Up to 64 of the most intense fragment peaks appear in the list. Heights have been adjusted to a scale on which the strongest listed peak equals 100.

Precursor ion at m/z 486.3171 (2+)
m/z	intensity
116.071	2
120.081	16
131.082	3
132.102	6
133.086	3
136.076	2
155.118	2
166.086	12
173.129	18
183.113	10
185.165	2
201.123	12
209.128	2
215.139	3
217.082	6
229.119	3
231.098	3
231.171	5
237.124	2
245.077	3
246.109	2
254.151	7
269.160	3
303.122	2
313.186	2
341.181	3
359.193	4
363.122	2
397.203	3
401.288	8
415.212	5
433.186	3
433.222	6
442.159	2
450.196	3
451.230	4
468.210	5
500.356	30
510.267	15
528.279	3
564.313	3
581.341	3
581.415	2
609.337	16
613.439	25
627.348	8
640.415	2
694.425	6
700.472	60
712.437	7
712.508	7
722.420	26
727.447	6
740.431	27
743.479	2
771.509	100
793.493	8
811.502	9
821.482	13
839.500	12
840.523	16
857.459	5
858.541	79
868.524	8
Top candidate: LSASLVRIL
Certainty: 99%
Molecular formula: C44H82N12O12; Theoretical neutral mass: 970.6175 Da; Mass error: +2.2 ppm; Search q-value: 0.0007; Taxon: Homo sapiens; Precursor neutral mass: 970.620 Da
Peak annotations:
- y(1)+, 132.102
- a(2)+, 173.129
- b(2)-H2O+, 183.113
- b(2)+, 201.123
- internal SAS, 246.109
- b(3)-H2O+, 254.151
- b(4)-H2O+, 341.181
- b(4)+, 359.193
- y(3)+, 401.288
- y(4)+, 500.356
- y(5)+, 613.439
- y(6)+, 700.472
- b(7)+, 727.447
- y(7)+, 771.509
- b(8)+, 840.523
- y(8)+, 858.541

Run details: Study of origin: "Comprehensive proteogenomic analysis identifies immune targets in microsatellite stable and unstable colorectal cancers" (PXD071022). The sample is from Homo sapiens. Experimental condition: material: primary tumor tissue (large intestine); clinical group: colorectal adenocarcinoma; extract: HLA class I peptides (W6/32 immunoprecipitation). Protease digestion: not performed. Mass spectrometer: Orbitrap Ascend.